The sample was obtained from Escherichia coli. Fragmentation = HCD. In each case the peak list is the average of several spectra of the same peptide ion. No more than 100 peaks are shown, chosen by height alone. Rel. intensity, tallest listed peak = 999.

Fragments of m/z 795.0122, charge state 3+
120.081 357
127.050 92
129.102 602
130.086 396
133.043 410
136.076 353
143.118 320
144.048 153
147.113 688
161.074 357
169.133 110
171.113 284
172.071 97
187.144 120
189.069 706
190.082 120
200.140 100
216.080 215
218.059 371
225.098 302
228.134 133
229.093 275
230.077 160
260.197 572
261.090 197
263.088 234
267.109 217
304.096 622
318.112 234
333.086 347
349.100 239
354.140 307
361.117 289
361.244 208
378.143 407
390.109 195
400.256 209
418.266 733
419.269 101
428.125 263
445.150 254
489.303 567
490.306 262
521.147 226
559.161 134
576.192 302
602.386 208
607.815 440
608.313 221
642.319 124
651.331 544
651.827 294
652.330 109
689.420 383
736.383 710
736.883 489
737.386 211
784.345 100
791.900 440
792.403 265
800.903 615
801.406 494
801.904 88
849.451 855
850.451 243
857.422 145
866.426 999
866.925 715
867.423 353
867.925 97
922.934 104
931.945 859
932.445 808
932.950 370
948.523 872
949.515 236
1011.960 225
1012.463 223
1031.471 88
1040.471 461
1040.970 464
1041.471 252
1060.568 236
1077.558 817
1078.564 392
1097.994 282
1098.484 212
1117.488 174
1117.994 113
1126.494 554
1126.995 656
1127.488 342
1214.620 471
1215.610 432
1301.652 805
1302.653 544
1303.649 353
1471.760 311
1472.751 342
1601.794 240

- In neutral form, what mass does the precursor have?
  2382.015 Da [(m/z − 1.00728) × 3].

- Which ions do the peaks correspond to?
  129.102: y(1)-H2O
130.086: y(1)-NH3
133.043: immonium C(cam)
143.118: int(GI-CO)
147.113: y(1)
161.074: a(2)
171.113: int(GI)
189.069: b(2)
218.059: int(GC[Carbamidomethyl])
225.098: int(SH)
230.077: int(GDG)
260.197: y(2)
261.090: int(ME)
263.088: int(MM)
267.109: int(HE)
304.096: b(3)
318.112: int(MEG)
333.086: int(DGC[Carbamidomethyl])
349.100: int(GC[Carbamidomethyl]M)
354.140: int(SHE)
361.117: b(4)
361.244: y(3)
390.109: int(GDGC[Carbamidomethyl])
400.256: y(4)-H2O
418.266: y(4)
419.269: y(4) isotope
489.303: y(5)
490.306: y(5) isotope
521.147: b(5)
602.386: y(6)
607.815: y(11) 2+
608.313: y(11) 2+ isotope
642.319: y(12)-H2O 2+
651.331: y(12) 2+
651.827: y(12) 2+ isotope
652.330: y(12) 2+ 2nd isotope
689.420: y(7)
736.383: y(14) 2+
736.883: y(14) 2+ isotope
737.386: y(14) 2+ 2nd isotope
791.900: y(15)-H2O 2+
792.403: y(15)-H2O 2+ isotope
800.903: y(15) 2+
801.406: y(15) 2+ isotope
801.904: y(15) 2+ 2nd isotope
849.451: y(8)
850.451: y(8) isotope
857.422: y(16)-H2O 2+
866.426: y(16) 2+
866.925: y(16) 2+ isotope
867.423: y(16) 2+ 2nd isotope
867.925: y(16) 2+ 3rd isotope
922.934: y(17)-H2O 2+
931.945: y(17) 2+
932.445: y(17) 2+ isotope
932.950: y(17) 2+ 2nd isotope
948.523: y(9)
949.515: y(9) isotope
1011.960: y(18) 2+
1012.463: y(18) 2+ isotope
1031.471: y(19)-H2O 2+
1040.471: y(19) 2+
1040.970: y(19) 2+ isotope
1041.471: y(19) 2+ 2nd isotope
1077.558: y(10)
1078.564: y(10) isotope
1097.994: y(20) 2+
1098.484: y(20) 2+ isotope
1117.488: y(21)-H2O 2+
1117.994: y(21)-H2O 2+ isotope
1126.494: y(21) 2+
1126.995: y(21) 2+ isotope
1127.488: y(21) 2+ 2nd isotope
1214.620: y(11)
1215.610: y(11) isotope
1301.652: y(12)
1302.653: y(12) isotope
1303.649: y(12) 2nd isotope
1471.760: y(14)
1472.751: y(14) isotope

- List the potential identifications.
  1. MGDGC[Carbamidomethyl]MMEGISHEVC[Carbamidomethyl]SLAGTLK | 0.99

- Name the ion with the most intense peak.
  The peak at m/z 866.426 is y(16) 2+: the last 16 residues (MEGISHEVCSLAGTLK), charge 2+.

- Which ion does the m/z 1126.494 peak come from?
  The ion y(21) 2+ accounts for m/z 1126.494: the last 21 residues (GDGCMMEGISHEVCSLAGTLK), charge 2+.

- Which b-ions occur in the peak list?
  b2, b3, b4 and b5.